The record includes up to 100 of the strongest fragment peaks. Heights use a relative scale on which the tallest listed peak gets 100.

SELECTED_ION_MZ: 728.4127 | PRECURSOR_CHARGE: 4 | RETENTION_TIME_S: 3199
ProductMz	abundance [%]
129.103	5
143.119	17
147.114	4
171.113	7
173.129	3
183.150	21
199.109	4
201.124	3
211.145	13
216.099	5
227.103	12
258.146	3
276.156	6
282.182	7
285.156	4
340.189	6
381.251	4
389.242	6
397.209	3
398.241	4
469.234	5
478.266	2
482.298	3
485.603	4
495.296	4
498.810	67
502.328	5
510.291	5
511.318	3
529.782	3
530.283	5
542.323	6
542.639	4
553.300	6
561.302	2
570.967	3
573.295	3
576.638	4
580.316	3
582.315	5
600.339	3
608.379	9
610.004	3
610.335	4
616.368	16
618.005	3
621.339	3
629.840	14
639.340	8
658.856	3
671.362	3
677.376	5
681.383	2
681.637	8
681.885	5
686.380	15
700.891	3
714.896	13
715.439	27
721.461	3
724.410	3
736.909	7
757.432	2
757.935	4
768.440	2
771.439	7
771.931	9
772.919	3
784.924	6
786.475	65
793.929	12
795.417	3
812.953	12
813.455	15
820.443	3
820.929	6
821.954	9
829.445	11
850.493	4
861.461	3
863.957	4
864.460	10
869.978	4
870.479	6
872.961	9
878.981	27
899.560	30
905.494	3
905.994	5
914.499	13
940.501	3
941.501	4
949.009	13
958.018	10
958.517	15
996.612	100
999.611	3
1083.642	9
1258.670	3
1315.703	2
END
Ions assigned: 996.612: y9, 498.810: y9^2, 786.475: y7, 899.560: y8, 878.981: b16^2, 715.439: y6, 183.150: int. LP-28, 143.119: a2, 616.368: y5, 813.455: b15-17^2, 958.517: b18^2 13C, 211.145: int. LP, 914.499: b17^2, 949.009: b18-18^2, 714.896: b13^2, 812.953: b15-18^2, 227.103: int. PE, 958.018: b18^2, 1083.642: y10, 608.379: int. PLAVNL, 821.954: b15^2, 639.340: b6, 282.182: int. PLA, 771.439: b14^2, 171.113: b2, 870.479: b16-17^2, 340.189: int. LPE, 389.242: y3, 276.156: y2, 542.323: y10^2, 510.291: b5, 905.994: b17-17^2, 216.099: int. TN, 129.103: y1-18, 469.234: int. PELE, 502.328: y4, 869.978: b16-18^2, 398.241: int. LAVN, 285.156: int. AVN, 381.251: int. PLAV, 147.114: y1, 495.296: int. PLAVN, 199.109: int. PE-28, 610.335: b17^3 13C, 905.494: b17-18^2, 201.124: int. SI, 258.146: y2-18, 173.129: int. SI-28, 397.209: b4, 482.298: a5, 671.362: b19^3, 610.004: b17^3, 1315.703: b12
Match: GLPELEKKDFASILTNASPLAVNLLEK
Match probability: 99%
Could also be: n/a
Bond coverage: 19 of 26
Species: Homo sapiens
Neutral mass: 2909.622 Da

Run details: The sample under study is from Homo sapiens. Digested with trypsin. Fragmentation = HCD.